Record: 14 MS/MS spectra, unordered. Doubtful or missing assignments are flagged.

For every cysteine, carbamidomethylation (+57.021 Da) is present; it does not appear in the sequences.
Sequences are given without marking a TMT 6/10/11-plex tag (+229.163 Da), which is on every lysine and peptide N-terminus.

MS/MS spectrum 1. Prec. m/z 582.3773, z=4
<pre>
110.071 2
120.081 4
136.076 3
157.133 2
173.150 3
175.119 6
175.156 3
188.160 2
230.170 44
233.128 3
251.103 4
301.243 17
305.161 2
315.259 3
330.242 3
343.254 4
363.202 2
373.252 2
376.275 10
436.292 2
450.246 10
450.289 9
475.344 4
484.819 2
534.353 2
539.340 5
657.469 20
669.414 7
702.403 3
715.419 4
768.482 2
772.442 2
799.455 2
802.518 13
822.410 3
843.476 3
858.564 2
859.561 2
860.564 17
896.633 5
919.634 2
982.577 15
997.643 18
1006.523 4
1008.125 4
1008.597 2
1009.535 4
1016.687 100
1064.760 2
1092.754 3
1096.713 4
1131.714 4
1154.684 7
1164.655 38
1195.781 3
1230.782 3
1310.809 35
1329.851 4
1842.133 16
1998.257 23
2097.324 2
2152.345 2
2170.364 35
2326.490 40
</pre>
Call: VPVKDVVDPSKVK
Reliability: secure
Intensity explained: 53%
Organism: Homo sapiens
Precursor neutral mass: 2325.480 Da
Annotated peaks:
y(1) 376.28
y(2) 475.34
y(4) 919.63
y(5) 1016.69
y(6) 1131.71
y(7) 1230.78
y(8) 1329.85
y(12) 1998.26
b(5) 997.64
b(6) 1096.71
b(7) 1195.78
b(8) 1310.81
a(1) 301.24
precursor 2326.49
internal-PVKD 669.41
internal-PVKDV 768.48
cleaved tag 230.17

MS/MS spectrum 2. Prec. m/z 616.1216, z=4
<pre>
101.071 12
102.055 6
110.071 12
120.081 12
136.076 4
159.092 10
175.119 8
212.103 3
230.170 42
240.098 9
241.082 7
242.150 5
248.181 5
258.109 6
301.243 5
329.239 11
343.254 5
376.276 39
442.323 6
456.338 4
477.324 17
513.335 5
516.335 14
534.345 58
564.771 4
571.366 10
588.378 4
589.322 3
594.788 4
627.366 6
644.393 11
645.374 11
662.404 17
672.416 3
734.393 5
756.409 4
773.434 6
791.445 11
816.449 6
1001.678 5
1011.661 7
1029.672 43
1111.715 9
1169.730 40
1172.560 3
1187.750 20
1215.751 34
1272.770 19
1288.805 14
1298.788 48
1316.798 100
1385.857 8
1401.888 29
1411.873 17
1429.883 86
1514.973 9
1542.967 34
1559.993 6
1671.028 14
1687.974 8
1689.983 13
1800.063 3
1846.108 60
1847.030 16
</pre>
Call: VLETKWTLLQEQGTK
Reliability: secure
Intensity explained: 73%
Organism: Homo sapiens
Precursor neutral mass: 2460.457 Da
Annotated peaks:
y(1) 376.28
y(2) 477.32
y(3) 534.35
y(4) 662.40
y(5) 791.45
b(1) 329.24
b(2) 442.32
b(3) 571.37
b(4) 672.42
b(5) 1029.67
b(6) 1215.75
b(7) 1316.80
b(8) 1429.88
b(9) 1542.97
b(10) 1671.03
b(11) 1800.06
y(3)-H2O 516.34
y(4)-H2O 644.39
y(4)-NH3 645.37
y(5)-H2O 773.43
b(5)-H2O 1011.66
b(7)-H2O 1298.79
b(8)-H2O 1411.87
a(1) 301.24
a(5) 1001.68
a(6) 1187.75
a(7) 1288.81
a(8) 1401.89
a(9) 1514.97
internal-QE-H2O 240.10
internal-LQ 242.15
internal-QE 258.11
imm(Q) 101.07
imm(E) 102.06
imm(W) 159.09
cleaved tag 230.17

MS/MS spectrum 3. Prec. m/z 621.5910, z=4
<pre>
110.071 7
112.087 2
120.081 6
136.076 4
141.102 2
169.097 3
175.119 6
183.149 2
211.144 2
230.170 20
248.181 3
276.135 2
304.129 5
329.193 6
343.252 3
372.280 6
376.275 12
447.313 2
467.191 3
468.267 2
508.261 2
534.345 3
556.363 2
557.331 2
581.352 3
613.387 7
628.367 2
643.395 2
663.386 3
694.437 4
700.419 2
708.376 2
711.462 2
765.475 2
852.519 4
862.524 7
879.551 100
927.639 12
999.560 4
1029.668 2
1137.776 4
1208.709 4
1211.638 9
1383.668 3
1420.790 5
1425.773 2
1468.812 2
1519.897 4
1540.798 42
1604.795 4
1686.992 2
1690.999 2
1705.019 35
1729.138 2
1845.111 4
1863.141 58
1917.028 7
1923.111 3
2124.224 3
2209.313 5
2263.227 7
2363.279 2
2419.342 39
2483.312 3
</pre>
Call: M[Oxidation]IMATNRPDTLDPALLRPGR
Reliability: uncertain
Runners-up: MIM[Oxidation]ATNRPDTLDPALLRPGR, outside chance
The peaks do not settle the modification site.
Organism: Homo sapiens
Precursor neutral mass: 2482.335 Da
Annotated peaks, assuming the first:
y(1) 175.12
y(3) 329.19
y(6) 711.46
y(8) 879.55
y(11) 1208.71
y(13) 1420.79
b(12) 1604.80
y(4)-NH3 468.27
y(5)-NH3 581.35
y(6)-NH3 694.44
y(7)-NH3 765.48
y(8)-NH3 862.52
b(3)-CH4SO 557.33
b(4)-CH4SO 628.37
b(7)-CH4SO 999.56
b(9)-CH4SO 1211.64
b(11)-CH4SO 1425.77
b(12)-CH4SO 1540.80
imm(R-NH3) 112.09
cleaved tag 230.17

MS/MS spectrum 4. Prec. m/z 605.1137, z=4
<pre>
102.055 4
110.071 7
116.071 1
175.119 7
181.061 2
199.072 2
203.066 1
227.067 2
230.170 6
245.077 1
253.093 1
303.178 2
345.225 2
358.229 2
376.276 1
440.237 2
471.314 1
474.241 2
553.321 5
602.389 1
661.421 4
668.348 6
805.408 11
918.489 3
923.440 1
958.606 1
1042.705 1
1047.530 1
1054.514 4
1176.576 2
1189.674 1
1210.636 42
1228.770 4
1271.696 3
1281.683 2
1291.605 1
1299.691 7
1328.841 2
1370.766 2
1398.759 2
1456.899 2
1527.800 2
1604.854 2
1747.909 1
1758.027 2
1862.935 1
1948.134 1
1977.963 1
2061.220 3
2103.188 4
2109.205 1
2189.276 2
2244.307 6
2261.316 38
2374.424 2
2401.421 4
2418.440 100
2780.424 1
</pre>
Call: QILTKGEVQVSDKER
Reliability: probable
Intensity explained: 9%
Organism: Homo sapiens
Precursor neutral mass: 2416.426 Da
Annotated peaks:
y(1) 175.12
y(3) 661.42
y(8) 1189.67
b(1) 358.23
b(2) 471.31
b(5) 1042.71
b(7) 1228.77
imm(E) 102.06
cleaved tag 230.17

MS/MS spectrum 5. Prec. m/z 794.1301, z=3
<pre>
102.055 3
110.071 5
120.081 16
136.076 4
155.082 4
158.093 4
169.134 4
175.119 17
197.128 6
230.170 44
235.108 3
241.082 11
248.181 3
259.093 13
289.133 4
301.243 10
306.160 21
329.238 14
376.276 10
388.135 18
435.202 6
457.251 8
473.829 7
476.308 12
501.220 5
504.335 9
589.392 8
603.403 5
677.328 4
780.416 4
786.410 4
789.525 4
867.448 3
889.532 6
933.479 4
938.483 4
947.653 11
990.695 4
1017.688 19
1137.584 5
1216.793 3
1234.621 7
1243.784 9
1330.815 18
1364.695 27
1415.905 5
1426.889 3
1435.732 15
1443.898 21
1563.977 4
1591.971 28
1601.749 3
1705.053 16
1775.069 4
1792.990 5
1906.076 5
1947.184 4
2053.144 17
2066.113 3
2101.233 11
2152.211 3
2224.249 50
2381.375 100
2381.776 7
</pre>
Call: VFIKAPESLFLLEEMR
Reliability: secure
Intensity explained: 34%
Organism: Homo sapiens
Precursor neutral mass: 2379.368 Da
Annotated peaks:
y(1) 175.12
y(2) 306.16
y(3) 435.20
y(5) 677.33
b(1) 329.24
b(2) 476.31
b(3) 589.39
b(4) 2+ 473.83
b(5) 1017.69
b(7) 1243.78
b(8) 1330.82
b(9) 1443.90
y(1)-NH3 158.09
y(2)-NH3 289.13
a(1) 301.24
a(9) 1415.91
imm(E) 102.06
imm(F) 120.08
cleaved tag 230.17

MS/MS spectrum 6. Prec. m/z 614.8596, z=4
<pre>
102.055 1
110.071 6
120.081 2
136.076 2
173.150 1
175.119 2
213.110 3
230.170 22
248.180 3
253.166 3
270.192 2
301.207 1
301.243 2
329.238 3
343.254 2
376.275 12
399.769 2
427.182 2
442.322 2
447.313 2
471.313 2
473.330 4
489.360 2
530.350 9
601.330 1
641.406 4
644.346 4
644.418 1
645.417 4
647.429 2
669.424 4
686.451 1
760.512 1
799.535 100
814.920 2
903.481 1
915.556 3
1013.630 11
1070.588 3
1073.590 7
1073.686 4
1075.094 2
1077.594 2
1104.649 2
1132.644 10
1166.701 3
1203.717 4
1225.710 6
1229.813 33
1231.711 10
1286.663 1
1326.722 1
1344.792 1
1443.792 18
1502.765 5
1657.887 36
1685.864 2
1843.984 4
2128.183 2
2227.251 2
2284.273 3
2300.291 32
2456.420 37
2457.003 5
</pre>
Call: VEGEMKVPDVDIRGPK
Reliability: secure
Intensity explained: 65%
Organism: Homo sapiens
Precursor neutral mass: 2455.409 Da
Annotated peaks:
y(1) 376.28
y(2) 473.33
y(3) 530.35
y(4) 686.45
y(5) 799.54
y(7) 1013.63
y(9) 1225.71
y(15) 2128.18
b(1) 329.24
b(4) 644.35
b(6) 1132.64
b(7) 1231.71
b(9) 1443.79
b(11) 1657.89
y(4)-NH3 669.42
a(1) 301.24
a(6) 1104.65
a(7) 1203.72
precursor 2456.42
internal-IR 270.19
internal-PDVD 427.18
imm(E) 102.06
cleaved tag 230.17

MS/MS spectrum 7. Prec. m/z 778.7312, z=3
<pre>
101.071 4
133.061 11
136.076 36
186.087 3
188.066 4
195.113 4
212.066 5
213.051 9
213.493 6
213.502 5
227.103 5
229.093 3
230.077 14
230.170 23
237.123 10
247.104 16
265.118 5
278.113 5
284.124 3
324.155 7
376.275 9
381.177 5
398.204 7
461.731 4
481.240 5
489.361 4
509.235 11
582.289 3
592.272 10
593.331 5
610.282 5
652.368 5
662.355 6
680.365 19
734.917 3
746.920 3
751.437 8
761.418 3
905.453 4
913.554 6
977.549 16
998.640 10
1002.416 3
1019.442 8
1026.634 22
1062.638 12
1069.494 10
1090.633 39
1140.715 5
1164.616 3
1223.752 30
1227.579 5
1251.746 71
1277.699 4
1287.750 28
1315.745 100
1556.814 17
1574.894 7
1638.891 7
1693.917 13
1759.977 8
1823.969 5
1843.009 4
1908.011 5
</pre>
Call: ENM[Oxidation]KLPQPPEGQTYNN
Reliability: probable
Intensity explained: 64%
Organism: Homo sapiens
Precursor neutral mass: 2333.172 Da
Annotated peaks:
y(1) 133.06
y(2) 247.10
y(9) 1019.44
b(4) 977.55
b(5) 1090.63
b(7) 1315.75
b(10) 1638.89
b(12) 1823.97
y(2)-H2O 229.09
y(2)-NH3 230.08
y(9)-NH3 1002.42
b(4)-CH4SO 913.55
b(5)-CH4SO 1026.63
b(7)-CH4SO 1251.75
b(9)-NH3 2+ 746.92
b(10)-CH4SO 1574.89
b(12)-CH4SO 1759.98
a(5) 1062.64
a(7) 1287.75
internal-PEG 284.12
internal-PPE 324.16
internal-PPEG 381.18
internal-PPEGQ 509.24
internal-PPEGQT 610.28
imm(Q) 101.07
imm(Y) 136.08
cleaved tag 230.17

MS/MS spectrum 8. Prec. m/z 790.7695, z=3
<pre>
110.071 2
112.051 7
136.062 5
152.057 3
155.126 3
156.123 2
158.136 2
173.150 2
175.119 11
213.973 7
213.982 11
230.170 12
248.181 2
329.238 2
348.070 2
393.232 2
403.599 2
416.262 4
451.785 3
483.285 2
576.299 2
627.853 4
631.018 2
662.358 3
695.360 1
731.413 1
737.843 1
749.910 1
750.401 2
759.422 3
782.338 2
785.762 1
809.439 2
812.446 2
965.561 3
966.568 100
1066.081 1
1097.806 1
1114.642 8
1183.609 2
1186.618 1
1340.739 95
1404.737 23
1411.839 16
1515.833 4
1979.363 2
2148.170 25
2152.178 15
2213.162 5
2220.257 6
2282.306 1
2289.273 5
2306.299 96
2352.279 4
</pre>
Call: YKTDPEM[Oxidation]EKELQR
Reliability: probable
Intensity explained: 49%
Organism: Homo sapiens
Precursor neutral mass: 2369.287 Da
Annotated peaks:
y(1) 175.12
y(3) 416.26
y(5) 2+ 451.79
y(9) 1404.74
b(1) 393.23
b(4) 966.57
y(7)-CH4SO 1114.64
y(9)-CH4SO 1340.74
cleaved tag 230.17

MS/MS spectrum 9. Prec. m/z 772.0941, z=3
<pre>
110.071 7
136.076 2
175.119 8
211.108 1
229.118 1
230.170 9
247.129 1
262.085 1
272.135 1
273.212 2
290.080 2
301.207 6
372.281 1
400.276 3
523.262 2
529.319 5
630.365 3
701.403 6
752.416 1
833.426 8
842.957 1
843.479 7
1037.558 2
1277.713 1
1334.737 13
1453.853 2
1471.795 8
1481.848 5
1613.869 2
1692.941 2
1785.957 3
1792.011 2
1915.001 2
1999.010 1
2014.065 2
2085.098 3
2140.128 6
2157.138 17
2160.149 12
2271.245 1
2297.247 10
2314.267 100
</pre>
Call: AVETAAAHGSKPNVYANR
Reliability: secure
Intensity explained: 80%
Organism: Homo sapiens
Precursor neutral mass: 2313.260 Da
Annotated peaks:
y(1) 175.12
y(4) 523.26
y(7) 833.43
y(9) 1277.71
y(10) 1334.74
y(11) 1471.80
y(13) 1613.87
y(14) 2+ 842.96
y(15) 1785.96
y(16) 1915.00
y(17) 2014.07
b(1) 301.21
b(2) 400.28
b(3) 529.32
b(4) 630.37
b(5) 701.40
b(7) 843.48
b(9) 1037.56
b(11) 1481.85
b(13) 1692.94
b(14) 1792.01
y(2)-NH3 272.14
a(1) 273.21
a(2) 372.28
a(11) 1453.85
precursor 2314.27
internal-VE-H2O 211.11
internal-VE 229.12
imm(H) 110.07
imm(Y) 136.08
cleaved tag 230.17

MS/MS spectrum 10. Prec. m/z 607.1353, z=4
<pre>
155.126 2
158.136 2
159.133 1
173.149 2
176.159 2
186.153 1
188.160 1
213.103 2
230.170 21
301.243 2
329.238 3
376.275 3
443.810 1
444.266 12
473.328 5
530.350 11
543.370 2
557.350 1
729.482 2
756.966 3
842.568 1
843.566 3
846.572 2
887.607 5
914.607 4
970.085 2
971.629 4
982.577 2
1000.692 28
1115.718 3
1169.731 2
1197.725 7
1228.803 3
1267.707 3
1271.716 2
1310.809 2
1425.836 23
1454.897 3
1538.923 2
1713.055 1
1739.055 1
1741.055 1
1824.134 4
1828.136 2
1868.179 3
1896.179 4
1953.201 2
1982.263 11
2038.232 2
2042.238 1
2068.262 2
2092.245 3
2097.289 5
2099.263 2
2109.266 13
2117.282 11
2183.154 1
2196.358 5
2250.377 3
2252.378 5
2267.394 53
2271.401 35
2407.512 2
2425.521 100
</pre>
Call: VDLKGPEIDIKGPK
Reliability: secure
Intensity explained: 59%
Organism: Homo sapiens
Precursor neutral mass: 2424.512 Da
Annotated peaks:
y(1) 376.28
y(2) 473.33
y(3) 530.35
y(4) 887.61
y(5) 1000.69
y(6) 1115.72
y(7) 1228.80
y(9) 1454.90
y(12) 1982.26
y(13) 2097.29
b(1) 329.24
b(2) 444.27
b(3) 557.35
b(4) 914.61
b(5) 971.63
b(7) 1197.73
b(8) 1310.81
b(9) 1425.84
b(10) 1538.92
b(11) 1896.18
b(12) 1953.20
a(1) 301.24
a(7) 1169.73
a(11) 1868.18
precursor 2425.52
cleaved tag 230.17

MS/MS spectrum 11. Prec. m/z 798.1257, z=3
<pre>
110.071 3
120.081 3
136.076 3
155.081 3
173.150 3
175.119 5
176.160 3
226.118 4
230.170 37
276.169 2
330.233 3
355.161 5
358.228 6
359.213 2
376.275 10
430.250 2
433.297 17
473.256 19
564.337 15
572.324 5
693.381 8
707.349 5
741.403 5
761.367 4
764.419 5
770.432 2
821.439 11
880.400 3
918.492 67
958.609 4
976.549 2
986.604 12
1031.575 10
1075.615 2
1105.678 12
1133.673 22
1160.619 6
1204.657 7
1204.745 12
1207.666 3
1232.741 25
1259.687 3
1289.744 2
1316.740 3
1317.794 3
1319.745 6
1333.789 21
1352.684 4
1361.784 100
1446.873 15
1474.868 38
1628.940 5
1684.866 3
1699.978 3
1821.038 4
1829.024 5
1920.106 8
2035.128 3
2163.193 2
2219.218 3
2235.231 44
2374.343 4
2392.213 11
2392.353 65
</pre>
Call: QDVGKFVELPGAEMGK
Reliability: secure
Intensity explained: 81%
Organism: Homo sapiens
Precursor neutral mass: 2391.355 Da
Annotated peaks:
y(1) 376.28
y(2) 433.30
y(3) 564.34
y(4) 693.38
y(5) 764.42
y(6) 821.44
y(7) 918.49
y(8) 1031.58
y(9) 1160.62
y(10) 1259.69
y(13) 1821.04
y(14) 1920.11
y(15) 2035.13
b(1) 358.23
b(2) 473.26
b(3) 572.32
b(5) 986.60
b(6) 1133.67
b(7) 1232.74
b(8) 1361.78
b(9) 1474.87
b(11) 1628.94
b(12) 1699.98
b(13) 1829.02
a(1) 330.23
a(5) 958.61
a(6) 1105.68
a(7) 1204.75
a(8) 1333.79
a(9) 1446.87
precursor 2392.35
internal-PG 155.08
internal-PGA 226.12
internal-PGAE 355.16
imm(F) 120.08
cleaved tag 230.17

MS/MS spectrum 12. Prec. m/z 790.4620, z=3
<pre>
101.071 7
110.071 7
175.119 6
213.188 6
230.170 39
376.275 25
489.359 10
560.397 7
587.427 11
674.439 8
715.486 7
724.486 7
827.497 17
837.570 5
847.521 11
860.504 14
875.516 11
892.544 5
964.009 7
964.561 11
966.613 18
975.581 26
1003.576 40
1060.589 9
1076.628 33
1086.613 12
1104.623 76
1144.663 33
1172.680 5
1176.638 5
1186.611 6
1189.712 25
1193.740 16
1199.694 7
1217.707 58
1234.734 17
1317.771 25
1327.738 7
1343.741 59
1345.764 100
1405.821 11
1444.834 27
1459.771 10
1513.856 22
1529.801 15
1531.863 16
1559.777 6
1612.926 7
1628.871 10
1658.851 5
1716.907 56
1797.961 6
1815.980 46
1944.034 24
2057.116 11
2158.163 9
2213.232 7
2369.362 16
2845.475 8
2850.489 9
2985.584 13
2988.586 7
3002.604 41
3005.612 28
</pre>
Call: KHLEINPDHPIVETLR
Reliability: probable
Intensity explained: 15%
Organism: Homo sapiens
Precursor neutral mass: 2368.364 Da
Annotated peaks:
y(1) 175.12
y(7) 827.50
y(8) 964.56
y(10) 1176.64
b(1) 587.43
b(2) 724.49
b(3) 837.57
b(4) 966.61
b(6) 1193.74
b(8) 1405.82
y(14)-NH3 1628.87
precursor 2369.36
imm(H) 110.07
cleaved tag 230.17

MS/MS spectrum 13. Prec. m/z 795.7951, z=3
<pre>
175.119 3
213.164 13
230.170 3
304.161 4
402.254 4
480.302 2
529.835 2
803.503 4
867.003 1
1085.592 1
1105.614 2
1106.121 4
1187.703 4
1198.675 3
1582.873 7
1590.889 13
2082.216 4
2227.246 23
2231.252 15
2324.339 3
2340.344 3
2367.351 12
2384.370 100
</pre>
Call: TKDGVVEITGKHEER
Reliability: secure
Intensity explained: 18%
Organism: Homo sapiens
Precursor neutral mass: 2384.363 Da
Annotated peaks:
y(1) 175.12
y(2) 304.16
y(7) 1085.59
y(8) 1198.68
y(12) 1582.87
b(3) 803.50
b(3) 2+ 402.25
b(5) 2+ 480.30
b(6) 2+ 529.84
b(7) 1187.70
b(13) 2082.22
cleaved tag 230.17

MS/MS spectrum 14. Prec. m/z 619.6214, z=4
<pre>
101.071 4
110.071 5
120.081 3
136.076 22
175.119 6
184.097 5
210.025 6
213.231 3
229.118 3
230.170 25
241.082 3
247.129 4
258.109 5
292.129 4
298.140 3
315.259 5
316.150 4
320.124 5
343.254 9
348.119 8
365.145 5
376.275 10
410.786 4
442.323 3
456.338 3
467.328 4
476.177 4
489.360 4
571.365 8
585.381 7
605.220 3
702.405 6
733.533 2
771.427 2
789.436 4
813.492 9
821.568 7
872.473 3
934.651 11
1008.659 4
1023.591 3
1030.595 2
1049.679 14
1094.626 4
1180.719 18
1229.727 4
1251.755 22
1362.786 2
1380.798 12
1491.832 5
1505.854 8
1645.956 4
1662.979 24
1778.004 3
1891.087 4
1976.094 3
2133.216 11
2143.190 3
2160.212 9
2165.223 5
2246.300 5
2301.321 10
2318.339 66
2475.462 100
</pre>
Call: ILELDQFKGQQGQKR
Reliability: secure
Intensity explained: 38%
Organism: Homo sapiens
Precursor neutral mass: 2474.456 Da
Annotated peaks:
y(1) 175.12
y(7) 1030.60
y(10) 1662.98
y(11) 1778.00
y(12) 1891.09
y(14) 2133.22
b(1) 343.25
b(2) 456.34
b(3) 585.38
b(5) 813.49
y(10)-NH3 1645.96
a(1) 315.26
precursor 2475.46
imm(Q) 101.07
imm(F) 120.08
cleaved tag 230.17

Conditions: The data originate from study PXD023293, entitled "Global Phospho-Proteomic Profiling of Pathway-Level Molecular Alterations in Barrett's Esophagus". Taxon: Homo sapiens. Proteolytic enzyme: trypsin. Measurements were performed with Q Exactive HF-X as the instrument. These are deconvoluted peaks, so an ion of higher charge, the precursor included, can appear at its 1+ m/z.